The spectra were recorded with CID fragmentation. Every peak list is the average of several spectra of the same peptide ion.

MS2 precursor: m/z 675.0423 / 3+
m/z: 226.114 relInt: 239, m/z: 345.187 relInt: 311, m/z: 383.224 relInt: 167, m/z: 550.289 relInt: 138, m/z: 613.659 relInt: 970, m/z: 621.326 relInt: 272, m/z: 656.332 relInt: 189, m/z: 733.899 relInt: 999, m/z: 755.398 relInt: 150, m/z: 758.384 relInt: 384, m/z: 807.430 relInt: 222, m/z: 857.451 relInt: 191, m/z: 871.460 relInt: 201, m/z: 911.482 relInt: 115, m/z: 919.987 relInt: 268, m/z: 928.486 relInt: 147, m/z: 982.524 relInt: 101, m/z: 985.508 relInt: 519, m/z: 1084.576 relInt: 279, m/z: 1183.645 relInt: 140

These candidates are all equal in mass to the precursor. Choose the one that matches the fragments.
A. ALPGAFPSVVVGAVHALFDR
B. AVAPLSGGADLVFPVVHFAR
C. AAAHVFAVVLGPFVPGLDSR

A.

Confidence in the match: very high
Peak assignments: 550.29 -> y4; 621.33 -> y5; 758.38 -> y6; 857.45 -> y7; 928.49 -> y8; 985.51 -> y9; 1084.58 -> y10; 1183.65 -> y11; 733.90 -> y14^2+; 807.43 -> y15^2+; 871.46 -> y17^2+; 919.99 -> y18^2+; 613.66 -> y18^3+; 226.11 -> int(PGA); 383.22 -> int(PSVV)